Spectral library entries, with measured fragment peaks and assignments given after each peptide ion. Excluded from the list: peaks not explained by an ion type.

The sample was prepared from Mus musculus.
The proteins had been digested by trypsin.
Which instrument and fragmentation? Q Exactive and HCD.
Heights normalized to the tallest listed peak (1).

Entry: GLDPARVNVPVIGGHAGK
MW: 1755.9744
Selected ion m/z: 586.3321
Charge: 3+
|idx|m/z (Th)|rel. int.|Ion|
|:-:|:-:|:-:|:-:|
|1|143.118|0.681|a2+|
|2|169.133|0.556|VP-CO internal|
|3|171.112|0.369|b2+|
|4|197.128|0.477|VP internal|
|5|286.138|0.223|b3+|
|6|412.229|0.196|y4+|
|7|418.243|0.418|y9++|
|8|461.756|0.195|b9++|
|9|510.288|0.129|b10++|
|10|526.272|0.632|y6+|
|11|538.310|0.311|PARVN internal|
|12|637.376|0.337|PARVNV internal|
|13|639.357|1.000|y7+|
|14|736.429|0.800|y15++|
|15|793.943|0.249|y16++|
|16|794.441|0.355|y16++ M+1|
|17|823.441|0.536|b8+|
|18|835.477|0.959|y9+|
|19|894.511|0.407|a9+|
|20|922.508|0.613|b9+|
$$$$
Confidence: very high, 99%